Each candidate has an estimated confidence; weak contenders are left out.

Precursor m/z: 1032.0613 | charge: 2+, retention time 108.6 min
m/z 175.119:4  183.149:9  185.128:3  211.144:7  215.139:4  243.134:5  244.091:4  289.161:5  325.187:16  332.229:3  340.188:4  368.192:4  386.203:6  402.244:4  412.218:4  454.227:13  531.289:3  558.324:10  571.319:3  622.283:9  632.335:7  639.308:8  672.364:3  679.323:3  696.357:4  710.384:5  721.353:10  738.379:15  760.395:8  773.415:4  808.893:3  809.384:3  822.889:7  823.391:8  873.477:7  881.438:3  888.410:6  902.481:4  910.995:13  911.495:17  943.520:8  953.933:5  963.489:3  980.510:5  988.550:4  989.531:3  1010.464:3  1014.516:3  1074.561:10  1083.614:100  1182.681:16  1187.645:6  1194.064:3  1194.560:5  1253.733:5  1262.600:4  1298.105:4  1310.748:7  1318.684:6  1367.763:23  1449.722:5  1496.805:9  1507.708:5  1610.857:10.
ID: LEPLNEGGAVPLLQTEINR (99%)
Explained intensity: 63%
Bonds covered: 16 of 18
From protein: Leucine zipper transcription factor-like protein 1 (NEMVEDRAFT_v1g91032, A7RRK9)
Organism: Nematostella vectensis
Observed mass: 2062.108 Da
Peak labels:
y1 175.119
internal PL-CO 183.149
internal PL 211.144
a2 215.139
b2 243.134
internal NE 244.091
y2 289.161
internal PLN 325.187
b3 340.188
y3 402.244
internal EPLN 454.227
y4 531.289
y5 632.335
b6-NH3 679.323
b6 696.357
y6 760.395
y7 873.477
b9 881.438
y17-NH3++ 902.481
y17++ 910.995
y17++ isotope 911.495
b10-NH3 963.489
b10 980.510
y9 1083.614
y10 1182.681
y11 1253.733
y12 1310.748
y13 1367.763
y14 1496.805
y15 1610.857

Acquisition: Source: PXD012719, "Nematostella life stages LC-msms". The sample analysed here came from Nematostella vectensis. Protease for the digest: trypsin. Acquisition details: instrument Q Exactive, fragmentation HCD.